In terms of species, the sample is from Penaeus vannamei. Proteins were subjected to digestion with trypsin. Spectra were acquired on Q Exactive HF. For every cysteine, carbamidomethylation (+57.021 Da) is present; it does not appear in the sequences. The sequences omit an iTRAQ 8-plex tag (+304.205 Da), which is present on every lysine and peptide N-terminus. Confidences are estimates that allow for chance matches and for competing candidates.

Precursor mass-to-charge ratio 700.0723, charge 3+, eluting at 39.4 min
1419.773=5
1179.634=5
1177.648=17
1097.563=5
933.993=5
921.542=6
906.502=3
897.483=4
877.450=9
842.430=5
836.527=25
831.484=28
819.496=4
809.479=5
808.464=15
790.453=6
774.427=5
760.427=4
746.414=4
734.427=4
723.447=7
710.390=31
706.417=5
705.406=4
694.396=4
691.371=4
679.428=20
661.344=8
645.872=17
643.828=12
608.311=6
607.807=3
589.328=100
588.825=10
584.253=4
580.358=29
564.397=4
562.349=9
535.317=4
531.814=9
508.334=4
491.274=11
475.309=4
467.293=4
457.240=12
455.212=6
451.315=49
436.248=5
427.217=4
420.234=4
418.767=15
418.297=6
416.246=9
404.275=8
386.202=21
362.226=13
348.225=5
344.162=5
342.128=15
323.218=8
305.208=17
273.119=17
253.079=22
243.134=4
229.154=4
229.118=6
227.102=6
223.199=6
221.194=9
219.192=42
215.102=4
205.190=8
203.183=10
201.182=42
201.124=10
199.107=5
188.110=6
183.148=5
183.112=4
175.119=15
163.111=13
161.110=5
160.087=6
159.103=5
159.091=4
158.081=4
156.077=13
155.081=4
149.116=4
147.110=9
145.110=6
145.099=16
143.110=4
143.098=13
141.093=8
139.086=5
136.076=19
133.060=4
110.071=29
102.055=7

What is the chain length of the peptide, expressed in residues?
It has 12 residues.

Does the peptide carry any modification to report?
None to report.

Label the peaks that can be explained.
- y1, 451.315
- y2, 580.358
- y3, 679.428
- y4, 808.464
- b3, 723.447
- b3^2, 362.226
- b4, 836.527
- b4^2, 418.767
- b5^2, 467.293
- b6^2, 531.814
- b7, 1177.648
- b7^2, 589.328
- b8^2, 645.872
- b9, 1419.773
- b9^2, 710.390
- y2-H2O, 562.349
- y4-H2O, 790.453
- b3-NH3, 706.417
- b4-NH3, 819.496
- p-NH3^3, 694.396
- int PED, 342.128
- int LPED, 455.212
- int PEDIE, 584.253
- E immonium, 102.055
- Y immonium, 136.076

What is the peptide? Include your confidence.
RYVLPEDIEVEK [secure]

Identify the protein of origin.
SHSP domain-containing protein (C7M84_019848, A0A3R7NMZ6), residues 319 to 330.

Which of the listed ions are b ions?
b3, b4, b5, b6, b7, b8 and b9.